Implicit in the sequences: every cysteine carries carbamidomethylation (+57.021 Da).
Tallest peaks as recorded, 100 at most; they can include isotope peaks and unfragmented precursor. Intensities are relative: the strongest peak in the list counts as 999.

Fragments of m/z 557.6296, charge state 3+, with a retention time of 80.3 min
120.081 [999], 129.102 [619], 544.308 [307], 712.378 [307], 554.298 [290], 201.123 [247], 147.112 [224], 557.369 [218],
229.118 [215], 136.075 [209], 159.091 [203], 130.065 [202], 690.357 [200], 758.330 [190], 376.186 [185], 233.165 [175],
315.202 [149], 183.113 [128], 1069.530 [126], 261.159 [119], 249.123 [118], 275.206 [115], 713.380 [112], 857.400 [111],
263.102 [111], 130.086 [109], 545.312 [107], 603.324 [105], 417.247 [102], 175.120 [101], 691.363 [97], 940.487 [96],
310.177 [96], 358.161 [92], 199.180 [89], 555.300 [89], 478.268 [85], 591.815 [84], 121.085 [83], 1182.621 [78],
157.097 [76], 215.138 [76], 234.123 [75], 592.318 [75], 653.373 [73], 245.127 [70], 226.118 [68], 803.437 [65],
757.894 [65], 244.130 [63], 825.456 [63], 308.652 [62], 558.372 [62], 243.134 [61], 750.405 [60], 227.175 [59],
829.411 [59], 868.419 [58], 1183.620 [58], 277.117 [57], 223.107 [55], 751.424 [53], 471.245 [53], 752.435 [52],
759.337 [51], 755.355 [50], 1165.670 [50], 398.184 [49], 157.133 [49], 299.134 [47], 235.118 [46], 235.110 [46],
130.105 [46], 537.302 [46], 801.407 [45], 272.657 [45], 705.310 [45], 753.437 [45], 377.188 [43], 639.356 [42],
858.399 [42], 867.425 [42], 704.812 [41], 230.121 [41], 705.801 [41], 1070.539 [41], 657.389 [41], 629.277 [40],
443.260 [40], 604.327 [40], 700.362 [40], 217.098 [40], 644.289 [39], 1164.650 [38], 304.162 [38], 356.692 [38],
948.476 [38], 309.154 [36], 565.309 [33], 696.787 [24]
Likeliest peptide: LDFLLEDLPHYPAK (99%)
PTMs: none; Monoisotopic mass: 1669.8716 Da; Mass error: -2.7 ppm; From protein: HEAT repeat-containing protein 2 (100124160, A0A7M7LV92); Organism: Nasonia vitripennis; Residues whose order the peaks leave open: L1-D2, P9-H10, P12-A13
Annotated peaks:
  120.081 imm. F
  121.085 imm. F isotope
  129.102 y1-H2O
  130.086 y1-NH3
  130.105 y1-H2O isotope
  136.075 imm. Y
  147.112 y1
  201.123 a2
  229.118 b2
  230.121 b2 isotope
  315.202 y3
  356.692 y6(2+)
  358.161 int(LED)
  376.186 b3
  377.188 b3 isotope
  398.184 int(PHY)
  471.245 int(LLED)
  478.268 y4
  591.815 y10(2+)
  592.318 y10(2+) isotope
  712.378 y6
  713.380 y6 isotope
  825.456 y7
  940.487 y8
  1069.530 y9
  1070.539 y9 isotope
  1182.621 y10
  1183.620 y10 isotope

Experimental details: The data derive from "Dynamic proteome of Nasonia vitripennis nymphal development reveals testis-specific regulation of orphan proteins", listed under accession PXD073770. Organism: Nasonia vitripennis. Cleavage enzyme: trypsin. The mass spectrometer used for acquisition was Q Exactive HF.